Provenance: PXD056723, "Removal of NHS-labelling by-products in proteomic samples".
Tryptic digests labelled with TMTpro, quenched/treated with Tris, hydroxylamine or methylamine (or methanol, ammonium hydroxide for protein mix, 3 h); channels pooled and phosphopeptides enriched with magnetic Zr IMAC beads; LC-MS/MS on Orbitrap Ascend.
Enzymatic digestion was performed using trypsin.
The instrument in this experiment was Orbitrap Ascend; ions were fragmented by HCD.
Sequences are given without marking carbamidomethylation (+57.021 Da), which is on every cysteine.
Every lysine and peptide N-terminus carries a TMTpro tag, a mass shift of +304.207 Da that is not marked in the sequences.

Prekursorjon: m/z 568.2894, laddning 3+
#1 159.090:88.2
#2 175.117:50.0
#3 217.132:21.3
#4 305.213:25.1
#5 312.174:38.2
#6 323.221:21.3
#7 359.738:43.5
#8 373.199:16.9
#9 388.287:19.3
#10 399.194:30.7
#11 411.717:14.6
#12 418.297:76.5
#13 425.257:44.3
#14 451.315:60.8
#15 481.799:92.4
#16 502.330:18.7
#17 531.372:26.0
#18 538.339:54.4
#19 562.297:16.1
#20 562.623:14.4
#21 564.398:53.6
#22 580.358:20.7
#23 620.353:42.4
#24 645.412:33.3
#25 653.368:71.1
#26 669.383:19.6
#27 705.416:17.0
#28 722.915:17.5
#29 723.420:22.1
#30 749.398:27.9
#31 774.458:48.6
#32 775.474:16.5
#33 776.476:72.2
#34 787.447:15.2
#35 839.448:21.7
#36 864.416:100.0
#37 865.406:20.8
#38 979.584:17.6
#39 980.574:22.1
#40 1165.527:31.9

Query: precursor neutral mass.
A neutral mass of 1701.846 Da follows from (m/z − 1.00728) × 3.

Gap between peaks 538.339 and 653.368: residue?
The separation is 115.029, consistent with aspartate (D) at residue mass 115.027.

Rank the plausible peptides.
#1 ISDEDWDIIHR (prob. 0.99)

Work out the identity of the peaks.
imm(W)	159.090
y1	175.117
whole tag	305.213
y2	312.174
y6-NH3++	411.717
b1	418.297
y3	425.257
y4	538.339
precursor-H2O+++	562.297
precursor-NH3+++	562.623
b3	620.353
y5	653.368
b4	749.398
y6	839.448
b5	864.416
b7	1165.527

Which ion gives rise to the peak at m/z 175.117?
m/z 175.117 = y1; the last residue (R), charge 1+.

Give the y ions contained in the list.
y1, y2, y3, y4, y5 and y6.

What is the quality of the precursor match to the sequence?
Theory gives m/z 568.2955; the error is then -10.7 ppm.